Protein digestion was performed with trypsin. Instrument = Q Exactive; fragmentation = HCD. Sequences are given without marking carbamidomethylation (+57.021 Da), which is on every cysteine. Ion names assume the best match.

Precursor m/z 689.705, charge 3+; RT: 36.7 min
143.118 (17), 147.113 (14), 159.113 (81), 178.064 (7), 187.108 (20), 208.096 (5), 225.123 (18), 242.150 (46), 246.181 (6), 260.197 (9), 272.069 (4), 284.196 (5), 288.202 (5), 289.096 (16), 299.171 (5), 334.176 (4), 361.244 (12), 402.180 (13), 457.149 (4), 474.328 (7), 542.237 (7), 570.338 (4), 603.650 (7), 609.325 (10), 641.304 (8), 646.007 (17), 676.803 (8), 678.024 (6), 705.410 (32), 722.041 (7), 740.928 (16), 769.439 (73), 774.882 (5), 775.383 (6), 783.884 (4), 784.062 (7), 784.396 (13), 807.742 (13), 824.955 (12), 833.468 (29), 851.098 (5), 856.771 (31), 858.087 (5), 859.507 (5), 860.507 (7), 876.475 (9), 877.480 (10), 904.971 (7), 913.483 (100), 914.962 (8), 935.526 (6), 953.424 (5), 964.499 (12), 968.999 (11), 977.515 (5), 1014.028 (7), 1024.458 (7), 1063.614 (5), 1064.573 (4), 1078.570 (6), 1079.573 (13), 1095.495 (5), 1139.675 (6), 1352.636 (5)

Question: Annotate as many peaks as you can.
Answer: 147.11 -> y1, 225.12 -> b2-NH3, 242.15 -> b2, 260.20 -> y2, 289.10 -> int(QC), 361.24 -> y3, 402.18 -> b3, 474.33 -> y4, 570.34 -> y11++, 609.33 -> y18+++, 705.41 -> y14++, 740.93 -> y15++, 769.44 -> y16++, 824.96 -> y17-NH3++, 833.47 -> y17++, 904.97 -> y18-NH3++, 913.48 -> y18++, 969.00 -> y19-NH3++, 977.52 -> y19++, 1139.68 -> y11

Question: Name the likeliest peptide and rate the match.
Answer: LQCQGAGGRPPASLAEITLK, probability 0.99